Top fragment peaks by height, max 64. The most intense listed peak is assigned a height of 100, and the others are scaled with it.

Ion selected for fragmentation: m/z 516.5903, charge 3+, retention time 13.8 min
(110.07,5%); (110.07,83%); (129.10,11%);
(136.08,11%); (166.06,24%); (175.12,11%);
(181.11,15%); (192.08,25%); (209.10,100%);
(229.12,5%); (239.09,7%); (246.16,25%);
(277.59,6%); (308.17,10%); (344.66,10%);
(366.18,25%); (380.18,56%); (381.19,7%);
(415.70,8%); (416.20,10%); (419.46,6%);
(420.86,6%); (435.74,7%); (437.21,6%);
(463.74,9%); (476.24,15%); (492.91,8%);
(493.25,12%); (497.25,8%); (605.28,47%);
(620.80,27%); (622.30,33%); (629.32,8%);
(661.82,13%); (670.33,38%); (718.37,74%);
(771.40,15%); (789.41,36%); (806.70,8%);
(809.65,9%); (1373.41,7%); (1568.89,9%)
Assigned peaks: b2 = 209.10 | immonium H = 110.07 | y6 = 718.37 | b7 2+ = 380.18 | y5 = 605.28 | y12 2+ = 670.33 | y7 = 789.41 | b6 = 622.30 | y11 2+ = 620.80 | y2 = 246.16 | y4 = 476.24 | a2 = 181.11 | y7-H2O = 771.40 | y12-NH3 2+ = 661.82 | y13 3+ isotope = 493.25 | y1 = 175.12 | b3 = 308.17 | y8 2+ = 463.74 | b8 2+ = 415.70 | y13 3+ = 492.91 | b4 = 437.21 | int(VE) = 229.12
ID: AHVEANHAIETEAR (prob. 99%)
Calculated monoisotopic mass: 1546.7488 Da
Matched intensity: 76%
Backbone bonds with an ion: 11 of 13
Protein: Glycosyl transferase, group 1 (Pden_2773, A1B5R3)
Location: 324-337
Taxon: Paracoccus denitrificans
Measured neutral mass: 1546.749 Da
Order not shown by the fragments: A5-N6, T11-E12

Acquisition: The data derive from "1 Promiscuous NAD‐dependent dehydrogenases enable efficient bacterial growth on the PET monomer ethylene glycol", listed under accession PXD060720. Sample source (organism): Paracoccus denitrificans SD1. Conditions of this sample: material: cells. The peptides result from digestion with trypsin. Mass spectrometer Orbitrap Exploris 480, fragmentation HCD.